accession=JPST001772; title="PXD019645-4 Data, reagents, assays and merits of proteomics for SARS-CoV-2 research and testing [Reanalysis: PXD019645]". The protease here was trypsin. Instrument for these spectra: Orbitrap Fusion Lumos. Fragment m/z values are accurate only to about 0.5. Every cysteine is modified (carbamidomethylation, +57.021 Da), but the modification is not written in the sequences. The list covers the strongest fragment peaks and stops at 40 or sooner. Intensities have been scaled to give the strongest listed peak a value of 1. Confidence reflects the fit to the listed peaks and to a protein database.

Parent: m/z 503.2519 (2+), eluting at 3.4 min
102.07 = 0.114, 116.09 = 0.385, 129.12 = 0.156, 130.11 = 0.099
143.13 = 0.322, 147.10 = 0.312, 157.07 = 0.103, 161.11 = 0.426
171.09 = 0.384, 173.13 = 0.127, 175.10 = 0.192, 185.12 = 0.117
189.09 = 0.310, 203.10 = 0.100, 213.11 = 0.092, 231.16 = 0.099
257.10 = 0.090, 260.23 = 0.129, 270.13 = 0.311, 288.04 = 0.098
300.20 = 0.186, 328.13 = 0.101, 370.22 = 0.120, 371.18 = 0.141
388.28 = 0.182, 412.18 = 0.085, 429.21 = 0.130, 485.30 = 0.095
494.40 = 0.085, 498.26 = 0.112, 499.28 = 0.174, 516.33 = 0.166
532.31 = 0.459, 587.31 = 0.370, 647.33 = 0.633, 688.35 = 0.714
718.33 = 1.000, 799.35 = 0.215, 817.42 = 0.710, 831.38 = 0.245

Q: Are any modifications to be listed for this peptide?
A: None to report.

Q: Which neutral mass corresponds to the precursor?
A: Using (m/z − 1.00728) × 2, the mass is 1004.489 Da.

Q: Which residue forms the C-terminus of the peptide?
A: Arginine, symbol R.

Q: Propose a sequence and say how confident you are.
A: SSLADTQQR
Reliability: 95%
Alternative assignments: n/a

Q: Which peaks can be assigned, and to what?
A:
y4 532.31
y5 647.33
y6 718.33
b3 288.04
b3-18 270.13
a2 147.10
a3 260.23
b2-18 or y1-18 157.07
b2 or y1 175.10
y7 or b8 831.38
parent-18^2+ 494.40

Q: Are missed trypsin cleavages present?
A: No missed cleavages.